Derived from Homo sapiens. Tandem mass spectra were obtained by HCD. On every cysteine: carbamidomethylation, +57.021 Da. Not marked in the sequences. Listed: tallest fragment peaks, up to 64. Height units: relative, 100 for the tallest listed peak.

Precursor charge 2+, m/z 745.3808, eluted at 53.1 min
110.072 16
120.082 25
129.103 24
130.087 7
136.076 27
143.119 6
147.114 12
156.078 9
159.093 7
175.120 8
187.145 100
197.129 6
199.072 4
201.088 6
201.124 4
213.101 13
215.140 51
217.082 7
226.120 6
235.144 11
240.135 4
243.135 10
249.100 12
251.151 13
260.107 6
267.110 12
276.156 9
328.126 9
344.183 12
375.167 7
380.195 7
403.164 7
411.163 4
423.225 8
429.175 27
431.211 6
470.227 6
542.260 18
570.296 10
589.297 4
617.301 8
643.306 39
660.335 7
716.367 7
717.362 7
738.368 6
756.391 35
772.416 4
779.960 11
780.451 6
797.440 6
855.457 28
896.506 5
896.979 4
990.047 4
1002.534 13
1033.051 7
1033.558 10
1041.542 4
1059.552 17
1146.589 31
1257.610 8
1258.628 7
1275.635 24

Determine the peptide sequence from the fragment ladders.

Precursor: m/z 745.3808; charge: 2+; neutral mass: 1488.747 Da.

Take water plus a proton (19.018) as the start and read the y series from the C-terminus:
y1 156.078: +137.060 = H
y2 213.101: +57.023 = G
y3 328.126: +115.025 = D
y4 429.175: +101.049 = T
y5 542.260: +113.085 = L/I
y6 643.306: +101.046 = T
y7 756.391: +113.085 = L/I
y8 855.457: +99.066 = V
y9 1002.534: +147.077 = F
y10 1059.552: +57.018 = G
y11 1146.589: +87.037 = S
y12 1275.635: +129.046 = E
Spacing between the final y ion and MH+: 214.12 = a mass that would fit L/I + T

b series from the N-terminal end, starting value H+ (1.007):
b2 215.140: +214.133 = a mass that would fit L/I + T
b3 344.183: +129.043 = E
b4 431.211: +87.028 = S

That gives <214.133>ESGFVLTLTDGH; these steps do not settle the rest. Any L could be I.

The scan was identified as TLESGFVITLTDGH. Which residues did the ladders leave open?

214.133 Da is TL, whose residues add up to 214.132.
The whole peptide comes to 1488.746 Da, against 1488.747 measured.

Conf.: 99%
Matched peaks: a2 (187.145), b2 (215.140), y6 (643.306), y7 (756.391), y11 (1146.589), y8 (855.457), y4 (429.175), imm F (120.082), y12 (1275.635), y5 (542.260), y10 (1059.552), imm H (110.072), y9 (1002.534), y2 (213.101), b3 (344.183), internal LE (243.135), y1 (156.078), y3 (328.126), b6-H2O (617.301), y12-H2O (1257.610), internal ES (217.082), b7-H2O (716.367), b5-H2O (470.227), b4 (431.211), b2-H2O (197.129), y7-H2O (738.368), y10-H2O (1041.542), internal ES-H2O (199.072), y4-H2O (411.163)